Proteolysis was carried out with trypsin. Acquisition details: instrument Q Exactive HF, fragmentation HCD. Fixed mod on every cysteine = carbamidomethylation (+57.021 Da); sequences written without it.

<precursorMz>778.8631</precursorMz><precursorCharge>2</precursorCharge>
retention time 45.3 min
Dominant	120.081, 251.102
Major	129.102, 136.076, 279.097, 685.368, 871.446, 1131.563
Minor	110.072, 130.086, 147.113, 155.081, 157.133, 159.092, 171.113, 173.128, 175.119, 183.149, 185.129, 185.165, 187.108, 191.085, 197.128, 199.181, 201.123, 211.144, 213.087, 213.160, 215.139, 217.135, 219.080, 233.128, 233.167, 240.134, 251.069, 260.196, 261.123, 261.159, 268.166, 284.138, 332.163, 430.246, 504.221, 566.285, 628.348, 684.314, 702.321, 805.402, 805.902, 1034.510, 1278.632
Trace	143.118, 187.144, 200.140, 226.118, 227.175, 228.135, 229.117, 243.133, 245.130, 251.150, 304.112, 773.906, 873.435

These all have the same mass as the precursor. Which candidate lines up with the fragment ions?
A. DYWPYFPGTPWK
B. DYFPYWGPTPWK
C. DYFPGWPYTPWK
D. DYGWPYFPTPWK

B: DYFPYWGPTPWK. Matched b and y ions by option: 5 for A, 10 for B, 7 for C and 5 for D.

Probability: 99%
Assignments: 120.081 immonium F | 129.102 y1-H2O | 130.086 y1-NH3 | 136.076 immonium Y | 147.113 y1 | 155.081 int. GP | 159.092 immonium W | 217.135 int. FP-CO | 233.128 int. PY-CO | 245.130 int. FP | 251.102 a2 | 261.123 int. PY | 279.097 b2 | 284.138 int. PW | 430.246 y3 | 504.221 int. PYWG | 566.285 y9++ | 628.348 y5 | 685.368 y6 | 702.321 int. PYWGPT | 871.446 y7 | 1034.510 y8 | 1131.563 y9 | 1278.632 y10